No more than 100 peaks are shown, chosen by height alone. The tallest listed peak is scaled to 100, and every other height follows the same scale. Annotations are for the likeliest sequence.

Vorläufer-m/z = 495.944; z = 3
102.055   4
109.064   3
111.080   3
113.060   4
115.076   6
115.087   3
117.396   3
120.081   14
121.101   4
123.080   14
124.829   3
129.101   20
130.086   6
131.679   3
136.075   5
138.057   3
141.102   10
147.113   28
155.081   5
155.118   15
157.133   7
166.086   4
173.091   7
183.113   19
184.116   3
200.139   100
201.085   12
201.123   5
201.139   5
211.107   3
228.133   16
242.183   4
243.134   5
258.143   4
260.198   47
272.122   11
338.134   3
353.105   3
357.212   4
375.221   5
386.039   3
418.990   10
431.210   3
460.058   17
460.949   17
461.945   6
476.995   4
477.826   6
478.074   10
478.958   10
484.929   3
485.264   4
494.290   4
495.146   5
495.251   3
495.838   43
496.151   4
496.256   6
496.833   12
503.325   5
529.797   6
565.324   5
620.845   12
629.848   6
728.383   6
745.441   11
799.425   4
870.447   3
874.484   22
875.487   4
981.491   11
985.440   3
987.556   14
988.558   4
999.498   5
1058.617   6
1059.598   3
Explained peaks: y1+ = 147.113; y2+ = 260.198; y3+ = 375.221; y4+ = 503.325; y6+ = 745.441; y7+ = 874.484; y8+ = 987.556; y8++ = 494.290; y9+ = 1058.617; y9++ = 529.797; y10++ = 565.324; y11++ = 629.848; b2+ = 228.133; y1-H2O+ = 129.101; y1-NH3+ = 130.086; y2-H2O+ = 242.183; y3-H2O+ = 357.212; y11-H2O++ = 620.845; b2-NH3+ = 211.107; a2+ = 200.139; int EA-CO = 173.091; int EA = 201.085; int IE = 243.134; int EAA = 272.122; Imm-E = 102.055; y7+ iso1 = 875.487; y8+ iso1 = 988.558
Best candidate: NIEAALEELKDIK (confidence 0.99)
PTMs: none
Calculated monoisotopic mass: 1484.8086 Da
Explained intensity: 51%
Measured neutral mass: 1484.810 Da
Stretches of unproven order: N1-I2, E8-L9

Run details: organism=Bacillus subtilis. Proteolysis: trypsin. Data acquired on Q Exactive.